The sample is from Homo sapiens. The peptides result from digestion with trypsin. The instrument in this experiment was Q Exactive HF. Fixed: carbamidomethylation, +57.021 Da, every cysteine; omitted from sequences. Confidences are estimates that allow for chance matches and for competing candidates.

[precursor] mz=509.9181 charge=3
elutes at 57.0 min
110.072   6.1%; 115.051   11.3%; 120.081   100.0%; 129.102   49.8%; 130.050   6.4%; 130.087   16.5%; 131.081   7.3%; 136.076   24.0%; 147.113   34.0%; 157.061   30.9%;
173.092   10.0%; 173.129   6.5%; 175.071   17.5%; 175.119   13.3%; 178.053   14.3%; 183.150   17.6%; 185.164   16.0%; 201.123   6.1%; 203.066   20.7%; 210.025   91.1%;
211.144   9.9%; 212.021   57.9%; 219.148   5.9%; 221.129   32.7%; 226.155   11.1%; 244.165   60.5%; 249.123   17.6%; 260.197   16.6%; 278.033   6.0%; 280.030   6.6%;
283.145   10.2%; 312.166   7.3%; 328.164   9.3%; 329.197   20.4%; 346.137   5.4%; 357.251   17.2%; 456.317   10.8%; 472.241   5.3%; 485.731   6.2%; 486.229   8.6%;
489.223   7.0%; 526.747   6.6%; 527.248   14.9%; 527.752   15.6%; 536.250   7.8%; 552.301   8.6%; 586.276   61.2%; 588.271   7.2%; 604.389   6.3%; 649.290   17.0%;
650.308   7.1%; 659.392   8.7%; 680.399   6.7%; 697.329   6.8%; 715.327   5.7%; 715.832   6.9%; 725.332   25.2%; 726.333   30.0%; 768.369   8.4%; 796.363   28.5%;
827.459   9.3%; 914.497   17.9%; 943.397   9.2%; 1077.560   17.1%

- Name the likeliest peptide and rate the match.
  {"SDTFYSFKYEIK": "99%"}

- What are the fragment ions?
  120.081 (imm(F)) | 129.102 (y1-H2O) | 130.087 (y1-NH3) | 136.076 (imm(Y)) | 147.113 (y1) | 175.071 (a2) | 203.066 (b2) | 260.197 (y2) | 552.301 (y4) | 680.399 (y5) | 827.459 (y6) | 914.497 (y7) | 1077.560 (y8)